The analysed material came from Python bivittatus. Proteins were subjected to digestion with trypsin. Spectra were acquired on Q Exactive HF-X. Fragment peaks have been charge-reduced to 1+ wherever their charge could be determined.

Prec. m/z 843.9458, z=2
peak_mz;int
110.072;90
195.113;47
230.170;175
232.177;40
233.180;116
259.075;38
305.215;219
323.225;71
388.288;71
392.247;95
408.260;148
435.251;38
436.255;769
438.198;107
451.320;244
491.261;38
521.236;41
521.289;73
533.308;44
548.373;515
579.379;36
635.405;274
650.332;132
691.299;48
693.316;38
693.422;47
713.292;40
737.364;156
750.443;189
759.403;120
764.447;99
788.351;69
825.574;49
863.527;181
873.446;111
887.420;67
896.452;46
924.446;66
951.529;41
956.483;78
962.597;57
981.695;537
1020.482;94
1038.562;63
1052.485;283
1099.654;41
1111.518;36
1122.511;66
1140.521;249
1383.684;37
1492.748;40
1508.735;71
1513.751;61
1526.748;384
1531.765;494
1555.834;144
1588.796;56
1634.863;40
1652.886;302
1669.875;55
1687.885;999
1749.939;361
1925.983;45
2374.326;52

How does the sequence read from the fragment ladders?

Neutral mass 1685.877 Da (precursor m/z 843.9458, 2+).

y series read C-terminus first; origin at water plus a proton (19.018):
y1 451.320: +432.302 = K(+304.21)
y2 548.373: +97.053 = P
y3 635.405: +87.032 = S
y4 764.447: +129.042 = E
From the final y ion to the full peptide (MH+): 922.44 = a gap of unknown composition

b ions: N-terminus first, starting mass one proton (1.007):
b1 392.247: +391.240 = S with the terminal +304.21
b2 521.289: +129.042 = E
b3 650.332: +129.043 = E
b4 737.364: +87.032 = S
b6 1052.485: +315.121 = a gap that fits E + W (order open)
What is left from the last b ion to MH+ less water: 616.39 = a gap of unknown composition

Between the cleavages of b 737.364 and y 764.447, by the precursor mass: 186.08 = W

The assignment is (tmtpro)-SEESWESPK(tmtpro), and calculation gives its mass as 1685.876 Da.

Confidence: confident
What each peak is:
305.215  cleaved tag
392.247  b(1)
451.320  y(1)
521.289  b(2)
548.373  y(2)
635.405  y(3)
650.332  b(3)
737.364  b(4)
764.447  y(4)
1052.485  b(6)